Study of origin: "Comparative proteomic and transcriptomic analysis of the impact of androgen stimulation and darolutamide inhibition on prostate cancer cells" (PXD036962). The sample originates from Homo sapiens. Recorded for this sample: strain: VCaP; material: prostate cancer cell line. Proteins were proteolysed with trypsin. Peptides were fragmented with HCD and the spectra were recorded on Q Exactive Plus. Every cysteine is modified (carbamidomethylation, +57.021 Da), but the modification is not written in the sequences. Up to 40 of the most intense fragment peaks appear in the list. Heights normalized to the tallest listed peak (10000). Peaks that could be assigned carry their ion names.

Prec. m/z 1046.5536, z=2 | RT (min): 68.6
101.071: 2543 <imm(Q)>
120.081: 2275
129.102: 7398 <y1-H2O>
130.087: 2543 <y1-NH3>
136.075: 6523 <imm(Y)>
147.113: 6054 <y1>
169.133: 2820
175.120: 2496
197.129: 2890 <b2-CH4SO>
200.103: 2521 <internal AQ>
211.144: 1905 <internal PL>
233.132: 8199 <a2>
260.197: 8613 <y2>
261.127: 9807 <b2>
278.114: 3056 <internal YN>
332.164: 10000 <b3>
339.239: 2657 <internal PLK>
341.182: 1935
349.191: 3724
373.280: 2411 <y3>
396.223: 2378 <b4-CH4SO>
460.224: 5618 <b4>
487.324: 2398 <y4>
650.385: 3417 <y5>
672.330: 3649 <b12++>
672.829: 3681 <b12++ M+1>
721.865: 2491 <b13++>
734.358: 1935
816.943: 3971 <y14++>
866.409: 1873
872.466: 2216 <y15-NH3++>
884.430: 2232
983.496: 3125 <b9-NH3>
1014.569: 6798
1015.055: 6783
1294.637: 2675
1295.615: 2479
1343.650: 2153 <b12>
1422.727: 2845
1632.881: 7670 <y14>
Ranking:
1) M[+15.9949]LAQPLKDSDVEVYNIIK 99%
Mods: oxidation on M1; Chemical formula: C93H154N22O30S; Precursor error: +0.2 ppm; Explained intensity: 75%; Bond coverage: 9 of 17; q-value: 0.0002